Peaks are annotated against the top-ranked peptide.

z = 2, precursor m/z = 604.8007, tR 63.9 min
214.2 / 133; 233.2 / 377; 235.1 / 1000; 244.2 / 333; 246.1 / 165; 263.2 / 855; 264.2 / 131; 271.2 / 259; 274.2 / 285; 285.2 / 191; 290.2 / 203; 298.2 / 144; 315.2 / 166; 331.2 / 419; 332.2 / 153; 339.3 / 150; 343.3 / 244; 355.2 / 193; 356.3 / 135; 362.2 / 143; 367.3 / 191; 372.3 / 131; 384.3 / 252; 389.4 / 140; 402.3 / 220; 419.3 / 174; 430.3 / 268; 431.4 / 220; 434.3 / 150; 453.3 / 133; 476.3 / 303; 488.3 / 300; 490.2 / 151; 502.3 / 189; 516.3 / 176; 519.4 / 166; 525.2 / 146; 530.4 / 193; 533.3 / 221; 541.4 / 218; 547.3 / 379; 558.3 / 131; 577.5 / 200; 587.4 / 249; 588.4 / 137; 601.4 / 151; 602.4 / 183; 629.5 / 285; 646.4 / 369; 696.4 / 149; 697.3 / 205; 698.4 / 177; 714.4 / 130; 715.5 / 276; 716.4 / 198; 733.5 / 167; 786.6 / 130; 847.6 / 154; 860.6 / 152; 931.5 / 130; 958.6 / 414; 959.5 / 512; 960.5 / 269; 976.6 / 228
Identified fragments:
| m/z | ion |
|---|---|
| 233.2 | y2 +VD |
| 290.2 | y3 +G |
| 476.3 | y4 +W |
| 847.6 | y8 |
| 263.2 | b2 +VY |
| 362.2 | b3 +V |
| 419.3 | b4 +G |
| 533.3 | b5 +N |
| 646.4 | b6 +L |
| 733.5 | b7 +S |
| 976.6 | b9 +WG |
| 516.3 | b5-17 |
| 715.5 | b7-18 |
| 958.6 | b9-18 |
| 959.5 | b9-17 |
| 235.1 | a2 |
| 960.5 | b9-17 isotope |
Leading candidate: VYVGNLSWGVD (secure, 99%)
Mods: none | Elemental formula: C56H81N13O17 | Calculated mass: 1207.5873 Da | Precursor error: -0.4 ppm | Matched intensity: 39% | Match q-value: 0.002 | Stretches of unproven order: V1-Y2, V10-D11

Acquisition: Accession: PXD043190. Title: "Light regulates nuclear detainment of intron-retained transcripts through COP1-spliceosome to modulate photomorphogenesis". Sampled organism(s): Arabidopsis thaliana. Experimental condition: genotype: DCS4 overexpression (Flag tag); treatment: immunoprecipitation bait DCS4 (Flag tag). Cleavage enzyme: trypsin. Acquisition details: instrument Orbitrap Fusion, fragmentation HCD. Fragment masses are of low resolution, good to about 0.5 m/z.